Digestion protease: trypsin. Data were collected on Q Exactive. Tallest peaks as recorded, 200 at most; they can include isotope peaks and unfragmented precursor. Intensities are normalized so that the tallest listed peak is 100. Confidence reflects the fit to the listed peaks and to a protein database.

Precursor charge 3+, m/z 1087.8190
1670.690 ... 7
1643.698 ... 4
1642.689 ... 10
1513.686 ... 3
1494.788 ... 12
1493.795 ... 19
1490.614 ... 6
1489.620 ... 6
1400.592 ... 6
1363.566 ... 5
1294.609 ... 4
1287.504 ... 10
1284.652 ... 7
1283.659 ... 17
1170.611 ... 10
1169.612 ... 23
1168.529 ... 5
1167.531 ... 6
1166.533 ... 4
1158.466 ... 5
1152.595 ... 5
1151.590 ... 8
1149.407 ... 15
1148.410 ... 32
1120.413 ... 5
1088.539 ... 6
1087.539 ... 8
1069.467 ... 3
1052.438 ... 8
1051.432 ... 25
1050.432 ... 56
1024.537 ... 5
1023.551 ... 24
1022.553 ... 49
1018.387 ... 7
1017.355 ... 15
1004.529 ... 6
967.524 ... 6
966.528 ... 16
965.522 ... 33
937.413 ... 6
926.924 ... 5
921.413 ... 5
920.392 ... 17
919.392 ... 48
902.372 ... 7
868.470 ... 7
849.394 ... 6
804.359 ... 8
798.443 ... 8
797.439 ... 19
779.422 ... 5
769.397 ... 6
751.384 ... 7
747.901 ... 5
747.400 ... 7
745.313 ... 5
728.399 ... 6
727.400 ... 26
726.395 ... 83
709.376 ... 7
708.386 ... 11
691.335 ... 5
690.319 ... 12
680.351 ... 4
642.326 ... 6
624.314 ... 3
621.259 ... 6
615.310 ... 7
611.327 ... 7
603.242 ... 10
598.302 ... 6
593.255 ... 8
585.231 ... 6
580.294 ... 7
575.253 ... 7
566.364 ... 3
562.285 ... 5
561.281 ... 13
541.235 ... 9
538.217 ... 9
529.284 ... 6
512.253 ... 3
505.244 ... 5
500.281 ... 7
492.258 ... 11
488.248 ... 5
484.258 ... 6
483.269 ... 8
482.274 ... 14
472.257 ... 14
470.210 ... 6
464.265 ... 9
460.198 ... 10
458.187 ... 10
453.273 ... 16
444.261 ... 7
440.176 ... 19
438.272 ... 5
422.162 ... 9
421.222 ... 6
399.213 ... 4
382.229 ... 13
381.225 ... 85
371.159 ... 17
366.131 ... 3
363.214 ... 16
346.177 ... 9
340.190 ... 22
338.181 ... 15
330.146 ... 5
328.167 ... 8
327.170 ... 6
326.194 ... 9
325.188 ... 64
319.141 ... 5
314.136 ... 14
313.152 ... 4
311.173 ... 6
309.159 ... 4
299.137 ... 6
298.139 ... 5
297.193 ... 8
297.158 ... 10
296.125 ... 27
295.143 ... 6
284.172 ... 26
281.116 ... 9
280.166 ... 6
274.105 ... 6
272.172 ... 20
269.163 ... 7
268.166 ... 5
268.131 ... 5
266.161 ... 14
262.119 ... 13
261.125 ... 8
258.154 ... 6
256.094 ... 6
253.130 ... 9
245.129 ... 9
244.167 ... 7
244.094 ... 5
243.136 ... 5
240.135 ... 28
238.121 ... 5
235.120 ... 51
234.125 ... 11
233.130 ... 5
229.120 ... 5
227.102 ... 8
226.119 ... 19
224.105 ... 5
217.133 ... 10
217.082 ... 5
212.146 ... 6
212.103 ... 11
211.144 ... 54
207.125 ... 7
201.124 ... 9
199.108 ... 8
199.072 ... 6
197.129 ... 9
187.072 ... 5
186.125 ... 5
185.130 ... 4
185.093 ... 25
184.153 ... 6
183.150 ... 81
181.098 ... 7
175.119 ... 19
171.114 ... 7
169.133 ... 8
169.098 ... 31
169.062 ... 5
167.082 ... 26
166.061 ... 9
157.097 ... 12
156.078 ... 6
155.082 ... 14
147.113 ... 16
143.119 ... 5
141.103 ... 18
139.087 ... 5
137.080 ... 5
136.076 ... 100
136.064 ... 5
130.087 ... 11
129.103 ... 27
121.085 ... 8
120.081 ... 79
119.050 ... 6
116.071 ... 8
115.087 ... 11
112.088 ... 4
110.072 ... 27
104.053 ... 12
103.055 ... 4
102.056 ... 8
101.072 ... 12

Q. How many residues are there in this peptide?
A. Its length is 29 residues.

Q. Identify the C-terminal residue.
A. K, lysine.

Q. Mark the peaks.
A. 147.113: y1; 284.172: y2; 381.225: y3; 482.274: y4; 726.395: y6; 797.439: y7; 868.470: y8; 965.522: y9; 483.269: y9^2+; 1022.553: y10; 1169.612: y11; 1283.659: y12; 642.326: y12^2+; 1493.795: y14; 747.400: y14^2+; 258.154: b2; 421.222: b3; 492.258: b4; 1148.410: b9; 129.103: y1-18; 130.087: y1-17; 266.161: y2-18; 363.214: y3-18; 464.265: y4-18; 233.130: y4-17^2+; 611.327: y5-18; 708.386: y6-18; 779.422: y7-18; 1004.529: y10-18; 238.121: b4-17^2+; 561.281: b5-98; 690.319: b6-98; 804.359: b7-98; 919.392: b8-98; 460.198: b8-98^2+; 1050.432: b9-98; 1363.566: b12-98; 1670.690: b15-98; 1120.413: a9; 141.103: internal-PA-28; 155.082: internal-GP; 157.097: internal-PS-28; 167.082: internal-PS-18; 169.062: internal-EG-18; 169.098: internal-PA; 171.114: internal-TP-28; 181.098: internal-TP-18; 183.150: internal-PI-28; 185.093: internal-PS; 187.072: internal-EG; 199.072: internal-SE-18; 199.108: internal-TP; 207.125: internal-PH-28; 211.144: internal-PI; 217.082: internal-SE; 217.133: internal-PF-28; 226.119: internal-GPA; 234.125: internal-NF-28; 235.120: internal-PH; 240.135: internal-PAA; 244.094: internal-EN; 245.129: internal-PF; 256.094: internal-SEG-18; 261.125: internal-YP; 262.119: internal-NF; 274.105: internal-SEG; 296.125: internal-PSE-18; 297.158: internal-GPAA; 314.136: internal-PSE; 319.141: internal-NFG; 325.188: internal-PIN; 328.167: internal-PFT-18; 346.177: internal-PFT; 371.159: internal-PSEG; 458.187: internal-PSEGS; 472.257: internal-PINF; 484.258: internal-PAAPF; 488.248: internal-YPIN; 102.056: immonium E; 104.053: immonium M; 110.072: immonium H; 112.088: immonium R-17; 120.081: immonium F; 136.076: immonium Y; 121.085: immonium F M+1; 137.080: immonium Y M+1; 184.153: internal-PI-28 M+1; 212.146: internal-PI M+1; 326.194: internal-PIN M+1; 382.229: y3 M+1; 562.285: b5-98 M+1; 727.400: y6 M+1; 728.399: y6 M+2; 747.901: y14^2+ M+1; 798.443: y7 M+1; 920.392: b8-98 M+1; 966.528: y9 M+1; 967.524: y9 M+2; 1023.551: y10 M+1; 1051.432: b9-98 M+1; 1052.438: b9-98 M+2; 1149.407: b9 M+1; 1170.611: y11 M+1; 1284.652: y12 M+1; 1494.788: y14 M+1

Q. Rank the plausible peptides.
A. RTYAS(+79.97)ENDMPSEGSYPINFGPAAPFTPHK
Reliability: secure